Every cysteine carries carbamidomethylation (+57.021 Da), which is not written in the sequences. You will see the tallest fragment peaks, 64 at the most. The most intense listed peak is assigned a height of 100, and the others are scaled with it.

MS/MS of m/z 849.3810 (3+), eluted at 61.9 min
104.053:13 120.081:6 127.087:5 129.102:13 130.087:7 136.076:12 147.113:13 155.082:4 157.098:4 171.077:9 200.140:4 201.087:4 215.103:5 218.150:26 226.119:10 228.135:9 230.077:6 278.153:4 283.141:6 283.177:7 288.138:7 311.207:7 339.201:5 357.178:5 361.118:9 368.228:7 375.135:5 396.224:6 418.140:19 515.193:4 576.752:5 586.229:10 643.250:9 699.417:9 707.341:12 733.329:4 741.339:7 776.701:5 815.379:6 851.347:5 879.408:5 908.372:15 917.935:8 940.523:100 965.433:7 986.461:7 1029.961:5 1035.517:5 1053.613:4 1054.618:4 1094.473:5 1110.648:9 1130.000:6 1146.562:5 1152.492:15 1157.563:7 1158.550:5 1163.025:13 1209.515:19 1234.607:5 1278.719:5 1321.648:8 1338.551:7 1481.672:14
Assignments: 147.11: y1, 278.15: y2, 707.34: y6, 1035.52: y9, 1234.61: y11, 1321.65: y12, 1481.67: y13, 741.34: y13++, 879.41: y15++, 965.43: y17++, 1029.96: y18++, 1094.47: y19++, 1130.00: y20++, 157.10: b2, 288.14: b3, 130.09: y1-NH3, 1146.56: y10-NH3, 129.10: a2, 104.05: Imm-M, 136.08: Imm-Y
Sequence: VGMAEEGDYICSAQNTLGKDEMK
Confidence: confident
Error: +3.0 ppm
Share of listed intensity explained: 26%
Bonds covered: 13 of 22
Protein's organism: Mus musculus
Residues the ladder does not order: V1-G2, G7-D8, Y9-I10, A13-Q14, N15-L17, G18-E21

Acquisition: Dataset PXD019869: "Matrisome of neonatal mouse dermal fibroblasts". Sample: Mus musculus. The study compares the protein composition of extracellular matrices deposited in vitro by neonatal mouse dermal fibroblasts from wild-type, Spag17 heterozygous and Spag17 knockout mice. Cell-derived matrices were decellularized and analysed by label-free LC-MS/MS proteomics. Conditions of this sample: material: extracellular matrix deposited by neonatal dermal fibroblasts; genotype: Spag17 heterozygous; extract: decellularized matrix, urea solubilized, deglycosylated, Lys-C/trypsin digest. Digestion enzyme: trypsin. The data come from LTQ Orbitrap Velos.